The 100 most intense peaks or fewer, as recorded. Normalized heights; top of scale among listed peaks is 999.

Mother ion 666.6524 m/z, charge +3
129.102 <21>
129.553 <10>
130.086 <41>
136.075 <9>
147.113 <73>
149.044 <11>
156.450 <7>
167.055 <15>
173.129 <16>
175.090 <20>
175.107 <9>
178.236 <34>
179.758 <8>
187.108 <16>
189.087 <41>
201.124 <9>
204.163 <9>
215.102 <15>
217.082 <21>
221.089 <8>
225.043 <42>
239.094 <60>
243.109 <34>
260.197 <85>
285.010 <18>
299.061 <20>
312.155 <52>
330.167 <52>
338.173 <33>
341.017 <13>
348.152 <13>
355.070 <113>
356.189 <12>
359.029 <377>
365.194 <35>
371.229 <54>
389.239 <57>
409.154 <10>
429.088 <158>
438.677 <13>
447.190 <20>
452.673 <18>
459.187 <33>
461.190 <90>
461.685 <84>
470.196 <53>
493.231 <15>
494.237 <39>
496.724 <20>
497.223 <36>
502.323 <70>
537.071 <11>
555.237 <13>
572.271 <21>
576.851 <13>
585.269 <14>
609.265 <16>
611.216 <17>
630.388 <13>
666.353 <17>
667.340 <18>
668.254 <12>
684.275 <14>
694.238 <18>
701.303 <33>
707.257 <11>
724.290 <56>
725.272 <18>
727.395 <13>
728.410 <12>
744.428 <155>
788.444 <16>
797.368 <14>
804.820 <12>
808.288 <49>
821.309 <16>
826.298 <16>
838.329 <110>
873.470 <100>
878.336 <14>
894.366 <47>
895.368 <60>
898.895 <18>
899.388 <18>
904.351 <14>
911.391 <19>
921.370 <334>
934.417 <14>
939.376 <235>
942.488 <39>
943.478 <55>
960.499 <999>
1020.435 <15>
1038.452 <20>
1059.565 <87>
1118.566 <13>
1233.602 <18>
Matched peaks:
m/z 147.113: y1 +K
m/z 260.197: y2 +L
m/z 389.239: y3 +E
m/z 502.323: y4 +L
m/z 630.388: y5 +Q
m/z 744.428: y6 +N
m/z 873.470: y7 +E
m/z 960.499: y8 +S
m/z 1059.565: y9 +V
m/z 365.194: b3 +INH
m/z 494.237: b4 +E
m/z 609.265: b5 +N[+0.9840]
m/z 724.290: b6 +D
m/z 838.329: b7 +N
m/z 939.376: b8 +T
m/z 470.196: b8(2+)
m/z 1038.452: b9 +V
m/z 129.102: y1-H2O
m/z 130.086: y1-NH3
m/z 371.229: y3-H2O
m/z 727.395: y6-NH3
m/z 942.488: y8-H2O
m/z 943.478: y8-NH3
m/z 934.417: y16-NH3(2+)
m/z 707.257: b6-NH3
m/z 821.309: b7-NH3
m/z 921.370: b8-H2O
m/z 461.190: b8-H2O(2+)
m/z 461.685: b8-NH3(2+)
m/z 1020.435: b9-H2O
m/z 911.391: a8
m/z 173.129: internal-TV-CO
m/z 187.108: internal-VS
m/z 189.087: internal-SE-CO
m/z 201.124: internal-TV
m/z 217.082: internal-SE
m/z 243.109: internal-NQ
m/z 459.187: internal-SENQ
What it could be:
- INHEN[+0.9840]DNTVSENQLELK 95%
Backbone bonds with an ion: 14 of 16; Protein's organism: Trichoplusia ni

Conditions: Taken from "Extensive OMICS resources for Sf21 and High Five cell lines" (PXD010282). Organisms in this study: Spodoptera frugiperda and Trichoplusia ni. Recorded for this sample: strain: High Five; material: cells; extract: tryptic peptides, high pH reversed-phase prefractionated; method: MaxQuant Andromeda peak list, HCD FTMS. Enzyme used for proteolysis: trypsin. Fragments with a clear isotope pattern were recalculated as singly charged ions.